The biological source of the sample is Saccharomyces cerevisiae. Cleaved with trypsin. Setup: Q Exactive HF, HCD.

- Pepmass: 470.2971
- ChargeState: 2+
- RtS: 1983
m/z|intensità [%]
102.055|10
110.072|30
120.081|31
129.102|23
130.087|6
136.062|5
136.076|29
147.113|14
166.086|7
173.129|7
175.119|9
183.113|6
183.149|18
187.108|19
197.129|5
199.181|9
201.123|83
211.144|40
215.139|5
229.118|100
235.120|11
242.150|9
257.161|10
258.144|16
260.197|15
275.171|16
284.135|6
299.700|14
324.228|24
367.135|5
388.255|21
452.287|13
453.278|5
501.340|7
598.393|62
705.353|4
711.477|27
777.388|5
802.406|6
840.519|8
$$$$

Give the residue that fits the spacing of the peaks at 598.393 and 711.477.
Gap: 113.084 | Match: leucine or isoleucine (L/I) | Residue mass: 113.084

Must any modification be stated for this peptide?
Nope.

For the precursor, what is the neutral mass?
With 1.00728 as the proton mass, (m/z − 1.00728) × 2 = 938.580 Da.

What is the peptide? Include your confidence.
1) VELPLLQK - confident

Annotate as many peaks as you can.
102.055 → immonium E
129.102 → y_1-H2O+
130.087 → y_1-NH3+
147.113 → y_1+
183.149 → int. LP-CO
201.123 → a_2+
211.144 → int. LP
229.118 → b_2+
242.150 → int. LQ
257.161 → y_2-H2O+
258.144 → y_2-NH3+
275.171 → y_2+
299.700 → y_5++
324.228 → int. LPL
388.255 → y_3+
452.287 → int. PLLQ
501.340 → y_4+
598.393 → y_5+
711.477 → y_6+
840.519 → y_7+

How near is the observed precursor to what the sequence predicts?
The m/z should be 470.2973 in theory, so the error is -0.4 ppm.